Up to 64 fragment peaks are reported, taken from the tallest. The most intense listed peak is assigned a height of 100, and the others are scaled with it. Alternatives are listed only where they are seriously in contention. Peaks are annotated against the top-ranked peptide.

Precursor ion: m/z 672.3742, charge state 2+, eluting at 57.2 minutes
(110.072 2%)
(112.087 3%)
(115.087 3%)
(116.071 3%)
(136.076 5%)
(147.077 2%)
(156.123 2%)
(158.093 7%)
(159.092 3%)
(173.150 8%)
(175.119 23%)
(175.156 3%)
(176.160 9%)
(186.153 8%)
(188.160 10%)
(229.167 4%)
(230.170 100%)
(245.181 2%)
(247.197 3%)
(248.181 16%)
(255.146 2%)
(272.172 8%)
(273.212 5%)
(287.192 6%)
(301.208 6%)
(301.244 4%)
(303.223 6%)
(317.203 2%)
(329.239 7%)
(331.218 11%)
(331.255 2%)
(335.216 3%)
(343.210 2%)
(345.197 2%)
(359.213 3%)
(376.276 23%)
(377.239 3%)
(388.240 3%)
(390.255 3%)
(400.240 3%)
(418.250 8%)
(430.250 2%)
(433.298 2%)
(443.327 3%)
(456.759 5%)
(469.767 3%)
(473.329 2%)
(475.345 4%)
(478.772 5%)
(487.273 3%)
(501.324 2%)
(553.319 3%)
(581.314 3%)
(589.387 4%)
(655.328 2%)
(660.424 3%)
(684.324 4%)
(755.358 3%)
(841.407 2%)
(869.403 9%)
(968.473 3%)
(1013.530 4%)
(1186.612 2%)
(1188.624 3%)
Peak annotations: 230.17 tag ion; 376.28 y1; 331.22 b1; 869.40 b6; 418.25 b2; 303.22 a1; 136.08 imm. Y; 475.35 y2; 1013.53 y7; 684.32 b4; 589.39 y3; 390.26 a2; 660.42 y4; 581.31 b3; 400.24 b2-H2O; 553.32 a3; 755.36 b5; 968.47 b7; 841.41 a6
Suggested sequence: (tmt)-TSYCANVK(tmt)
Estimated confidence: 99%
Modified residues: a TMT 6/10/11-plex tag on the N-terminus and a TMT 6/10/11-plex tag on K8; Calculated mass: 1342.7321 Da; Share of listed intensity explained: 50%; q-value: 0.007; Order taken from the database: none

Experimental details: Species: Emiliania huxleyi. Cleavage enzyme: trypsin. How were the spectra acquired? On Q Exactive HF, using HCD.